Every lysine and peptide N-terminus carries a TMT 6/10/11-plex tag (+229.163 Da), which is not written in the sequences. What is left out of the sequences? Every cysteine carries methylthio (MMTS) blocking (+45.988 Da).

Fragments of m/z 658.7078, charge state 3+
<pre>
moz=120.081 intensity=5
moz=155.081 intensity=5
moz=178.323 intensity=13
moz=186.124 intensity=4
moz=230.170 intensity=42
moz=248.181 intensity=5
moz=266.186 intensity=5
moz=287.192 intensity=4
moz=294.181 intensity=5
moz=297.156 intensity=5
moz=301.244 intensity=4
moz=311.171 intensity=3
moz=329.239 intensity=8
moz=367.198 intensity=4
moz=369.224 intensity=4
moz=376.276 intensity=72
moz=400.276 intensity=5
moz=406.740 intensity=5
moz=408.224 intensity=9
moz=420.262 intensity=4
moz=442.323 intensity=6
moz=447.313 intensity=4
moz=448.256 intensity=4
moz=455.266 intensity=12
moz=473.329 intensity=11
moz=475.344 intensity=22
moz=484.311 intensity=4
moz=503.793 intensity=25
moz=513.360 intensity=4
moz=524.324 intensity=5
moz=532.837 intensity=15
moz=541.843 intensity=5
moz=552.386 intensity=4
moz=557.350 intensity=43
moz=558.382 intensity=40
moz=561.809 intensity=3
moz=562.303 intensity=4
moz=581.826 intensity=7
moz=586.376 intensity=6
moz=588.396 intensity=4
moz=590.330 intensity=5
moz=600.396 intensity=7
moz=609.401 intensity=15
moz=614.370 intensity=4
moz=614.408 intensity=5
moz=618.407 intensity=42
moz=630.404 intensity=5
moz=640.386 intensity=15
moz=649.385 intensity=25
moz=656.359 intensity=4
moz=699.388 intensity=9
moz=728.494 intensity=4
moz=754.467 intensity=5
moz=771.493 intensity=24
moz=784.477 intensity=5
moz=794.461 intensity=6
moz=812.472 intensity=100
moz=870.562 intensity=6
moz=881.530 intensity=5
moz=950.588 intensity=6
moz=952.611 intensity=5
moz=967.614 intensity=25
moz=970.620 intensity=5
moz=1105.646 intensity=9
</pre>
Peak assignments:
* 376.276 = y1
* 475.344 = y2
* 656.359 = y3
* 581.826 = y8++
* 329.239 = b1
* 442.323 = b2
* 557.350 = b3
* 812.472 = b6
* 1105.646 = b9
* 558.382 = y3-H3PO4
* 771.493 = y5-H3PO4
* 870.562 = y6-H3PO4
* 967.614 = y7-H3PO4
* 484.311 = y7-H3PO4++
* 532.837 = y8-H3PO4++
* 640.386 = b4-H2O
* 794.461 = b6-H2O
* 301.244 = a1
* 784.477 = a6
* 155.081 = PG internal
* 294.181 = PPV internal
* 311.171 = PVN internal
* 408.224 = PPVN internal
* 448.256 = PGPPV internal
* 562.303 = PGPPVN internal
* 230.170 = tag ion
Proposed peptide: VLDTPGPPVNVT(ph)VK (high)
Mods: phosphorylation on T12
Precursor mass error: +0.6 ppm
Taxon: Mus musculus
Measured neutral mass: 1973.102 Da

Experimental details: Species: Mus musculus. Protease used: trypsin. Recorded on Orbitrap Fusion Lumos.